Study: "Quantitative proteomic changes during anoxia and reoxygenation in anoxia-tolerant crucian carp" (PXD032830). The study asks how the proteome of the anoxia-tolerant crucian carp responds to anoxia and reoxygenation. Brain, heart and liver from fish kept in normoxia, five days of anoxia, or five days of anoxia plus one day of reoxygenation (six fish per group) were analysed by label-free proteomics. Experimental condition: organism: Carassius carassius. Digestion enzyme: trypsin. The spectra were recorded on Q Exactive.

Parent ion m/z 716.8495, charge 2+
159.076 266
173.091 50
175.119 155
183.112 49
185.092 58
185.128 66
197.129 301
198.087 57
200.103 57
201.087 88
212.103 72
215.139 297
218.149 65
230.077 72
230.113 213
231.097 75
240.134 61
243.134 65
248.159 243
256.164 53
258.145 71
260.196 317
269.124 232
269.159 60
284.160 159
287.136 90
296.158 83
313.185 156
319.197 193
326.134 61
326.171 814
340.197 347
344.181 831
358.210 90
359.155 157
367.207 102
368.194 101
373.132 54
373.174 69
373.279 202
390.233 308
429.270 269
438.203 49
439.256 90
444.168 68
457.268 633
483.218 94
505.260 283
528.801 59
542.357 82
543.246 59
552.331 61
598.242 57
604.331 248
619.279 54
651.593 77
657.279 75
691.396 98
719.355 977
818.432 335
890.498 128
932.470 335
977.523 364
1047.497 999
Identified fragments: 248.159 y2; 319.197 y3; 390.233 y4; 505.260 y5; 604.331 y6; 719.355 y7; 818.432 y8; 932.470 y9; 1047.497 y10; 230.113 b3; 287.136 b4; 212.103 b3-H2O; 269.124 b4-H2O; 368.194 b5-H2O; 483.218 b6-H2O; 598.242 b7-NH3; 240.134 int(TGV-H2O); 258.145 int(TGV); 359.155 int(DAAT); 373.174 int(TGVD); 444.168 int(DNVD)
Rank 1: AGTGVDNVDVDAATK
Probability: 99%
Competing matches: none
Monoisotopic mass: 1431.6842 Da; Precursor error: +0.2 ppm; Bonds covered: 11 of 14